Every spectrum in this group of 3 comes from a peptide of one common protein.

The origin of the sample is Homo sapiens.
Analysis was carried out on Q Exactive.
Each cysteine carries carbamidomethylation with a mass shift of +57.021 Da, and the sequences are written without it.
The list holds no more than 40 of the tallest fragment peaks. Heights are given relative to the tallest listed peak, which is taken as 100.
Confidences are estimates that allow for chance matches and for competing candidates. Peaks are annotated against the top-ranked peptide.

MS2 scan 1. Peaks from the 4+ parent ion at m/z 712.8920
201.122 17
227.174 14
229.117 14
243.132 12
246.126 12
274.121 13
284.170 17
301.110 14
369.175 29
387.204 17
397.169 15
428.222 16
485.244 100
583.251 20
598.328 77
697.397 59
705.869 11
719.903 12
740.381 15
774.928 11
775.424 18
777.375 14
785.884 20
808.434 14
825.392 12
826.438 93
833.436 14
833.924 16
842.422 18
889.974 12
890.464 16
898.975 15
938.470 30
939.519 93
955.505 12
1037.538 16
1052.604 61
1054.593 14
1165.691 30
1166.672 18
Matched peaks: 284.17 y2+; 428.22 y4+; 485.24 y5+; 598.33 y6+; 697.40 y7+; 826.44 y8+; 939.52 y9+; 1052.60 y10+; 1165.69 y11+; 719.90 y13++; 301.11 b3+; 842.42 b7+; 955.51 b8+; 705.87 b12++; 785.88 b13++; 898.98 b15++; 808.43 y8-H2O+; 774.93 y14-H2O++; 775.42 y14-NH3++; 397.17 b4-NH3+; 583.25 b5-NH3+; 825.39 b7-NH3+; 938.47 b8-NH3+; 1037.54 b9-NH3+; 777.38 b13-NH3++; 833.92 b14-NH3++; 889.97 b15-H2O++; 890.46 b15-NH3++; 201.12 internal DI-CO; 227.17 internal LL; 229.12 internal DI; 243.13 internal LE; 246.13 internal CL-CO; 274.12 internal CL; 387.20 internal CLL
Proposed peptides: {"QGDIWNKLVEVQCLLLLEVLGGSHK": 0.99}

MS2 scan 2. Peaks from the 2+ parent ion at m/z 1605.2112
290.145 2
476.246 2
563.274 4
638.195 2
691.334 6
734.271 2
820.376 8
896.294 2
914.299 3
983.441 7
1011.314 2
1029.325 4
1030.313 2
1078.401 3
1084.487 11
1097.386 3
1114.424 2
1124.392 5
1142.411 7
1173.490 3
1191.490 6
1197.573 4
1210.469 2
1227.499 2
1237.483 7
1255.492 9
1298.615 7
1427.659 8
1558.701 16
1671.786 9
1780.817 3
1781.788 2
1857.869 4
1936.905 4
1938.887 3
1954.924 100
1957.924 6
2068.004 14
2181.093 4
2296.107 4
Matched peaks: 290.15 y2+; 476.25 y4+; 563.27 y5+; 691.33 y6+; 820.38 y7+; 983.44 y8+; 1084.49 y9+; 1197.57 y10+; 1298.62 y11+; 1427.66 y12+; 1558.70 y13+; 1671.79 y14+; 1857.87 y15+; 1954.92 y16+; 2068.00 y17+; 2181.09 y18+; 2296.11 y19+; 638.20 b6+; 914.30 b8+; 1029.33 b9+; 1142.41 b10+; 1255.49 b11+; 1936.91 y16-H2O+; 896.29 b8-H2O+; 1011.31 b9-H2O+; 1078.40 b10-CH4SO+; 1124.39 b10-H2O+; 1191.49 b11-CH4SO+; 1237.48 b11-H2O+; 1114.42 a10+; 1227.50 a11+; 1030.31 b9+ M+1
Proposed peptides: {"GM(ox)GESCFEDLLPWLMETLTYEQSSVDR": 0.99}

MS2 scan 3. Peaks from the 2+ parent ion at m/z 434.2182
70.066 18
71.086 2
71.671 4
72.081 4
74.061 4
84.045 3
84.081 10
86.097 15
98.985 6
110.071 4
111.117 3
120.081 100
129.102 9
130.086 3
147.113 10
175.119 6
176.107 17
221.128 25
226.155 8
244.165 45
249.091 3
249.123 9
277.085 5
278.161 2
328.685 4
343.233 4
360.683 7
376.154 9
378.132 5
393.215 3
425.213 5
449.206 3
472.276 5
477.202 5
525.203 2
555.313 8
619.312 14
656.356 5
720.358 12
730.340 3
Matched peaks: 147.11 y1+; 244.17 y2+; 343.23 y3+; 472.28 y4+; 619.31 y5+; 720.36 y6+; 360.68 y6++; 249.12 b2+; 525.20 b4+; 129.10 y1-H2O+; 130.09 y1-NH3+; 226.16 y2-H2O+; 555.31 y5-CH4SO+; 656.36 y6-CH4SO+; 328.69 y6-CH4SO++; 221.13 a2+; 425.21 precursor-H2O++; 249.09 internal TM(ox); 277.09 internal M(ox)E; 376.15 internal M(ox)EV; 378.13 internal TM(ox)E; 477.20 internal TM(ox)EV; 70.07 P immonium; 72.08 V immonium; 74.06 T immonium; 84.05 E-H2O immonium; 84.08 K-NH3 immonium; 120.08 F immonium
Proposed peptides: {"FTM(ox)EVPK": 0.99}

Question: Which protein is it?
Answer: Stalled ribosome sensor GCN1 (GCN1, Q92616).